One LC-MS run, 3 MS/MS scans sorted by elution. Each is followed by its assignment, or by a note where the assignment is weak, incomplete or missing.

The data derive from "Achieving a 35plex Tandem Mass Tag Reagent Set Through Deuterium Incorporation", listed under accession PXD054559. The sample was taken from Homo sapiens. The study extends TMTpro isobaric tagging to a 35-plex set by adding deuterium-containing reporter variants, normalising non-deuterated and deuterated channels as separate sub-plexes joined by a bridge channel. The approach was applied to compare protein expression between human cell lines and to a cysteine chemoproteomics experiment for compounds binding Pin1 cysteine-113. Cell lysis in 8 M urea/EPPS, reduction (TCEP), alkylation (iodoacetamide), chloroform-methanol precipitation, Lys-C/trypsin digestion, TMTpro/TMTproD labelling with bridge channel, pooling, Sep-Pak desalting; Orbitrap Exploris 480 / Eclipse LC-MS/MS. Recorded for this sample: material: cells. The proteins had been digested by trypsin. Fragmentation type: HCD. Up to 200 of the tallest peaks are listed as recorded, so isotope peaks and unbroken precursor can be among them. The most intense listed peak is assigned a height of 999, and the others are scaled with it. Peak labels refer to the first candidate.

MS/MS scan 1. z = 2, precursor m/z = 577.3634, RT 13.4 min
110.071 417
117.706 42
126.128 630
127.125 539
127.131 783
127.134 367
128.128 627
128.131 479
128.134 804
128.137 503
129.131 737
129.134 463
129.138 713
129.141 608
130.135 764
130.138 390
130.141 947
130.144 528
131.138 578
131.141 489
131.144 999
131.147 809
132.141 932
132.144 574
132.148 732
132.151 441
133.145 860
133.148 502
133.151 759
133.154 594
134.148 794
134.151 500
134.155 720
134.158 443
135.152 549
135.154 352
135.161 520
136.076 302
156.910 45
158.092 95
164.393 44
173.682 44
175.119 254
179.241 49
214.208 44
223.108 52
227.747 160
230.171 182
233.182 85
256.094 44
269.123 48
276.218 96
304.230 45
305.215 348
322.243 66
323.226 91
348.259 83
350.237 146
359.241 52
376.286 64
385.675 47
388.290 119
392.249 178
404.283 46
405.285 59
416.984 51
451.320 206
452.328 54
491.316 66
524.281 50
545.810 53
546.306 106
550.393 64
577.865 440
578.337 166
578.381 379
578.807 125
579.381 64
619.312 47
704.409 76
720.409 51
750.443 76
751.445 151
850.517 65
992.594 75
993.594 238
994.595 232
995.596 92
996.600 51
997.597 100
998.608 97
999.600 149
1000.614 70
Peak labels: none made
Possible sequences: no reliable match
Precursor neutral mass: 1152.712 Da

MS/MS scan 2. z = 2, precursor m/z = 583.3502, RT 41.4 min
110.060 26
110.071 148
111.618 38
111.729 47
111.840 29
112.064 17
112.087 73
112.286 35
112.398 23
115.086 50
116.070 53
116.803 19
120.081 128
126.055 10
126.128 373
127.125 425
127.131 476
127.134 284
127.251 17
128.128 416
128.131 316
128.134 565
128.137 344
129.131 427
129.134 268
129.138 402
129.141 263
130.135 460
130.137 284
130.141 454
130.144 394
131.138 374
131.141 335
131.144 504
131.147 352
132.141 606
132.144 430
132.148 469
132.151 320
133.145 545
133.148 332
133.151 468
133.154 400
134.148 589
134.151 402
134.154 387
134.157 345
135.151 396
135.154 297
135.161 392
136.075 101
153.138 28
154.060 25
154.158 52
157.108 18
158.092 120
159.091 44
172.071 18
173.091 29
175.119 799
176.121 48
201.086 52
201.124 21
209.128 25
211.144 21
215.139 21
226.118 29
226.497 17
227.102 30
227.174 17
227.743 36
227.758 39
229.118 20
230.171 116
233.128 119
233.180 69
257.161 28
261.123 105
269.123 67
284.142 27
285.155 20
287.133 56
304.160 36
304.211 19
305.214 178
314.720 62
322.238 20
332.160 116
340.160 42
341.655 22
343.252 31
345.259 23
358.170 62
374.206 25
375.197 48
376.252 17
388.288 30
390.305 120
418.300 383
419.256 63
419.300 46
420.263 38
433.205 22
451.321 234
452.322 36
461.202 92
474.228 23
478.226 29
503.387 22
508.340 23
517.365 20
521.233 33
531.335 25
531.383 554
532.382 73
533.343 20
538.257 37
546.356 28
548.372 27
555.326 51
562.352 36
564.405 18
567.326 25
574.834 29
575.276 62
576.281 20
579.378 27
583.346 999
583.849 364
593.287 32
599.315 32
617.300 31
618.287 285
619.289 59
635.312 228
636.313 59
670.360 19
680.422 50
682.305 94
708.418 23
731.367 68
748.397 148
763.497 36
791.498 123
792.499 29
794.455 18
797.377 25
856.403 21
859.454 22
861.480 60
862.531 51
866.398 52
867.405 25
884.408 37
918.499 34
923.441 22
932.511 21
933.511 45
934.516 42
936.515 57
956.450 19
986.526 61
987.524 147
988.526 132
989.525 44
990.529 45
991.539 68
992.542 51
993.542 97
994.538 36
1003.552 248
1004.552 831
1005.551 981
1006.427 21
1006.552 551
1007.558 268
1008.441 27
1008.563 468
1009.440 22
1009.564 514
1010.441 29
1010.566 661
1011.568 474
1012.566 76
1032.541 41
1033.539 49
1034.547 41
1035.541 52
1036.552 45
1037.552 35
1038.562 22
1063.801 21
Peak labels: 112.09 imm. R-NH3, 126.13 reporter, 127.13 reporter, 127.13 reporter, 127.13 reporter, 128.13 reporter, 128.13 reporter, 128.13 reporter, 128.14 reporter, 129.13 reporter, 129.13 reporter, 129.14 reporter, 129.14 reporter, 130.14 reporter, 130.14 reporter, 130.14 reporter, 130.14 reporter, 131.14 reporter, 131.14 reporter, 131.14 reporter, 131.15 reporter, 132.14 reporter, 132.14 reporter, 132.15 reporter, 132.15 reporter, 133.15 reporter, 133.15 reporter, 133.15 reporter, 133.15 reporter, 134.15 reporter, 134.15 reporter, 134.15 reporter, 134.16 reporter, 135.15 reporter, 135.15 reporter, 135.16 reporter, 136.08 imm. Y, 157.11 y1-H2O, 158.09 y1-NH3, 175.12 y1, 176.12 y1 13C, 261.12 y4-NH3++, 287.13 y2-NH3, 304.16 y2, 305.21 intact tag, 332.16 internal PYA, 358.17 y3-NH3, 374.21 internal LPY, 375.20 y3, 390.31 a1, 418.30 b1, 419.30 b1 13C, 461.20 internal PYAE, 503.39 a2, 521.23 y4-NH3, 531.38 b2, 532.38 b2 13C, 538.26 y4, 574.83 precursor-NH3++, 583.35 precursor++, 583.85 precursor++ 13C, 617.30 y5-H2O, 618.29 y5-NH3, 619.29 y5-NH3 13C, 635.31 y5, 636.31 y5 13C, 731.37 y6-NH3, 748.40 y6, 763.50 a4, 791.50 b4, 792.50 b4 13C, 862.53 b5
Possible sequences:
1. (+304.21)-LLPYAER, high
Precursor neutral mass: 1164.686 Da

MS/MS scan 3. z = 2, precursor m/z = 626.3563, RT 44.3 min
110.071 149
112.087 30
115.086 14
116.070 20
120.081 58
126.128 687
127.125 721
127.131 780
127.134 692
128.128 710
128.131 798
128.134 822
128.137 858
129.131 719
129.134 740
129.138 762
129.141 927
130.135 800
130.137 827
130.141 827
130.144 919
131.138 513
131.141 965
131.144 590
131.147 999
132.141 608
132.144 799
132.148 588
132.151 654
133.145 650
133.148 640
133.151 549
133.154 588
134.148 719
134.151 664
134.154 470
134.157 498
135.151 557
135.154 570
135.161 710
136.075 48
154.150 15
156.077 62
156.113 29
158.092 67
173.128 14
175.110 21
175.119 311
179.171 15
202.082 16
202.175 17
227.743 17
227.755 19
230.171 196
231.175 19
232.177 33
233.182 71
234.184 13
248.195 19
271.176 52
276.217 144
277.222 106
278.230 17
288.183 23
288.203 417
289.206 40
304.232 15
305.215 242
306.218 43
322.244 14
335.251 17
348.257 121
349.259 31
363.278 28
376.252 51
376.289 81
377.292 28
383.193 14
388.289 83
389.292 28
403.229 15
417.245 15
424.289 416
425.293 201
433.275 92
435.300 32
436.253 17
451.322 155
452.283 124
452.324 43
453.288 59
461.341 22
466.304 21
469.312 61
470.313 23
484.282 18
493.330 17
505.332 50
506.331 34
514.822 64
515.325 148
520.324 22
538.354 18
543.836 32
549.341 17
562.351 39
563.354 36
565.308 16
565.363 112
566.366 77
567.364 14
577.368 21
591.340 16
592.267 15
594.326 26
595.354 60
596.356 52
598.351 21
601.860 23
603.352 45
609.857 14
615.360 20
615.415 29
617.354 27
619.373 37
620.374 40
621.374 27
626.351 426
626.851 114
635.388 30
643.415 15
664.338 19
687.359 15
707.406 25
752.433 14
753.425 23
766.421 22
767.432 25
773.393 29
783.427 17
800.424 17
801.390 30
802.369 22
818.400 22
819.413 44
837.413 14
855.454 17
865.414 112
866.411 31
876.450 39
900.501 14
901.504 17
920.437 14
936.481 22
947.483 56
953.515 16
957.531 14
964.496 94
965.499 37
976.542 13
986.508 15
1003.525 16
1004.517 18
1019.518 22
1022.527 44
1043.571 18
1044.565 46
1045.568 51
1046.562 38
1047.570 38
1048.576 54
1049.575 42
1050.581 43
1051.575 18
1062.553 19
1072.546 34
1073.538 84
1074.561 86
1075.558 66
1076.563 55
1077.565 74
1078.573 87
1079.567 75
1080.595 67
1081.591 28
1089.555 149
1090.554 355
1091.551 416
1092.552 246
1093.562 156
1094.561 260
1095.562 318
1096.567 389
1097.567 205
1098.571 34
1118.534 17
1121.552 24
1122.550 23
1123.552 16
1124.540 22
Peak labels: none made
Possible sequences: unidentified
Precursor neutral mass: 1250.698 Da